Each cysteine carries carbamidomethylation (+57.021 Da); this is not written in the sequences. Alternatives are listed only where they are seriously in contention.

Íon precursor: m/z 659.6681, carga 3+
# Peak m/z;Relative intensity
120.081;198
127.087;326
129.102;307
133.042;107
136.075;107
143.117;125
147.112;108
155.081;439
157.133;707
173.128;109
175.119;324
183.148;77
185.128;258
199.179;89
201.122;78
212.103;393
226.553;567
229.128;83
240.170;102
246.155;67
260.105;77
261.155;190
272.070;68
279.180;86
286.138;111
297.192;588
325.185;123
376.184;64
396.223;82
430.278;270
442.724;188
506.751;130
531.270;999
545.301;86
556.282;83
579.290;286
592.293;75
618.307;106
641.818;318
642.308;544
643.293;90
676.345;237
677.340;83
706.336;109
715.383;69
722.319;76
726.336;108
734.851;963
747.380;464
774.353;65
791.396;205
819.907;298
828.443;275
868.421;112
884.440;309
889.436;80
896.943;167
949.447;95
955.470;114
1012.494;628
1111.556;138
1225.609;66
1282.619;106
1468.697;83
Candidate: AIGPGIGEGNVGAHAMDAIAR
Estimated confidence: very high, 99%
Modifications: none | Elemental formula: C83H137N27O27S | Precursor error: -3.7 ppm | Matched intensity: 60% | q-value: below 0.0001 | Protein match: ATP synthase subunit c (atpE, H9UB90) | Organism: Fervidobacterium pennivorans | Termini: one end was not made by the enzyme | Order taken from the database: A1-I2, A18-I19
Assignments: [(175.119, "y(1)+ +R"), (246.155, "y(2)+ +A"), (430.278, "y(4)+ +AI"), (545.301, "y(5)+ +D"), (676.345, "y(6)+ +M"), (747.380, "y(7)+ +A"), (884.440, "y(8)+ +H"), (442.724, "y(8)++"), (955.470, "y(9)+ +A"), (1012.494, "y(10)+ +G"), (506.751, "y(10)++"), (1111.556, "y(11)+ +V"), (556.282, "y(11)++"), (1225.609, "y(12)+ +N"), (1282.619, "y(13)+ +G"), (641.818, "y(13)++"), (706.336, "y(14)++ +E"), (1468.697, "y(15)+ +G"), (734.851, "y(15)++"), (791.396, "y(16)++ +I"), (819.907, "y(17)++ +G"), (868.421, "y(18)++ +P"), (579.290, "y(18)+++"), (896.943, "y(19)++ +G"), (185.128, "b(2)+ +AI"), (396.223, "b(5)+ +GPG"), (774.353, "b(17)++"), (229.128, "y(2)-NH3+"), (726.336, "y(15)-NH3++"), (157.133, "a(2)+"), (127.087, "int GP-CO"), (155.081, "int GP"), (212.103, "int GPG"), (325.185, "int IGPG")]

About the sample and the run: Organism: Fervidobacterium pennivorans DSM 9078. Experimental condition: strain: DSM 9078; genome: CP003260. Protein digestion was performed with trypsin. MS/MS acquired on Orbitrap Exploris 480.